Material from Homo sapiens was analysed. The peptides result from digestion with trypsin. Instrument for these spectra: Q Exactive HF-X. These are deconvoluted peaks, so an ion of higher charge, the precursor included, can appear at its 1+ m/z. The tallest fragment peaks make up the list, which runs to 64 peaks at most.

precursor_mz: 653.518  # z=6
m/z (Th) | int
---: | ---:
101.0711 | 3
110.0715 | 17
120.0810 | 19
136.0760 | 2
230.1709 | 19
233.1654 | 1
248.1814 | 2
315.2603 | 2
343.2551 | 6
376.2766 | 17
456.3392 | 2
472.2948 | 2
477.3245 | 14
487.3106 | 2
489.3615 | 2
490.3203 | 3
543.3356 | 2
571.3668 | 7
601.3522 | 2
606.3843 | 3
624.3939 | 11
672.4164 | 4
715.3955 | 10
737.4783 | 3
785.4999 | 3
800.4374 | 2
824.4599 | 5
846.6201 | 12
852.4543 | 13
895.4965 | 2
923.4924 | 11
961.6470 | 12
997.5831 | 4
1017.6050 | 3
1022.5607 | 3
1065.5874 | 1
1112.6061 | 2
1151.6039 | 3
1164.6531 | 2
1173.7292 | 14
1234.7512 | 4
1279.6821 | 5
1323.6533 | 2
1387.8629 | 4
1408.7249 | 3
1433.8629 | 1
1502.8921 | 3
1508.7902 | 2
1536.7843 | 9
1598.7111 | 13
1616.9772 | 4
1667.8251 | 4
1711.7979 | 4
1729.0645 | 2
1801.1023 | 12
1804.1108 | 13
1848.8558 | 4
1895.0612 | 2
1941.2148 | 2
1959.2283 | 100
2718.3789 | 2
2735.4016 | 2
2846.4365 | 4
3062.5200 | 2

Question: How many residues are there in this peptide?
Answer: Its length is 28 residues.

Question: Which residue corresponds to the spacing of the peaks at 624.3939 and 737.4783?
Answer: The gap comes to 113.0844. The residue that fits is leucine or isoleucine (L/I), residue mass 113.0841.

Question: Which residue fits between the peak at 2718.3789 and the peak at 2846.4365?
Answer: Peak-to-peak difference 128.0576; matches glutamine (Q), residue mass 128.0586.

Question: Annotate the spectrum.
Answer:
* 376.2766 = y1 +K(+229.16)
* 477.3245 = y2 +T
* 624.3939 = y3 +F
* 737.4783 = y4 +L
* 715.3955 = b4
* 852.4543 = b5 +H
* 923.4924 = b6 +A
* 1022.5607 = b7 +V
* 1151.6039 = b8 +E
* 1323.6533 = b10 +GD
* 1598.7111 = b12 +C(+57.02)D
* 1711.7979 = b13 +I
* 1848.8558 = b14 +H
* 2718.3789 = b20
* 2846.4365 = b21 +Q
* 606.3843 = y3-H2O
* 3062.5200 = b23-H2O
* 824.4599 = a5
* 895.4965 = a6
* 601.3522 = K(+229.16)QD internal
* 101.0711 = Imm-Q
* 110.0715 = Imm-H
* 120.0810 = Imm-F
* 230.1709 = cleaved tag

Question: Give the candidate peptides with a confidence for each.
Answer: (+229.16)-QQTQHAVEGDC(+57.02)DIHVLK(+229.16)QDGQFSVLFTK(+229.16) [confident, 99%]

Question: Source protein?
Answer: Alpha-2-HS-glycoprotein (AHSG, P12763, Bos taurus), residues 104 to 131.

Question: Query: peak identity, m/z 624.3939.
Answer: At m/z 624.3939: y3, corresponding to the last 3 residues (FTK), charge 1+.

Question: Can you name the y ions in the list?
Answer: y1, y2, y3 and y4.

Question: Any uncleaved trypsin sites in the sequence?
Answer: Yes, 1; the enzyme did not cut after K17.